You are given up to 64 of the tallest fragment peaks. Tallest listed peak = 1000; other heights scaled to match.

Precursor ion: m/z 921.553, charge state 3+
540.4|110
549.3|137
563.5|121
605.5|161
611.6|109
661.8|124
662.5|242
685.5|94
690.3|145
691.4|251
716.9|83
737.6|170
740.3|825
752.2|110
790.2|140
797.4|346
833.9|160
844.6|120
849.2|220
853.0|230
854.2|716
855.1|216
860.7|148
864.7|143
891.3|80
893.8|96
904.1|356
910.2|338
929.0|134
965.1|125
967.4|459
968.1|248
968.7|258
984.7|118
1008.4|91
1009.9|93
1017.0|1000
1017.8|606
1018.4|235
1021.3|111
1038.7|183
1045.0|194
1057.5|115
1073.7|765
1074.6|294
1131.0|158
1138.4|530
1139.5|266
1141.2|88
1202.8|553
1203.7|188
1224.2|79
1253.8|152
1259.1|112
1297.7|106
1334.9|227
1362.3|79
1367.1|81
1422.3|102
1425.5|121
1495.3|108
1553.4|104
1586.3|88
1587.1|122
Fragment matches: 605.5 is y11²⁺; 690.3 is y13²⁺; 740.3 is y14²⁺; 797.4 is y15²⁺; 854.2 is y16²⁺; 967.4 is y18²⁺; 984.7 is y9; 1017.0 is y19²⁺; 1073.7 is y20²⁺; 1138.4 is y21²⁺; 1202.8 is y22²⁺
Interpretation: LGSTEEIVNILDVGIPKITIPVKTGR
Match probability: 90%
Not ruled out: none found
Elemental formula: C124H216N32O38; Backbone bonds with an ion: 11 of 25; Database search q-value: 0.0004; Neutral mass: 2761.637 Da; Stretches of unproven order: L1-T4, N9-I10, G14-I15, P16-K17, I18-R26

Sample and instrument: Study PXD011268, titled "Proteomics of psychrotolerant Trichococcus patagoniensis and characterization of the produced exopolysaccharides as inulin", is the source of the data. The sample was prepared from Trichococcus patagoniensis. Sample conditions: strain: DSM 18806T; material: cells; treatment: growth at 0 °C; extract: French press lysate, in-gel tryptic digest; fraction: gel slice c. Proteins were proteolysed with trypsin. Fragmentation: CID; instrument: LTQ Orbitrap. Expect fragment mass errors of up to 0.5 m/z.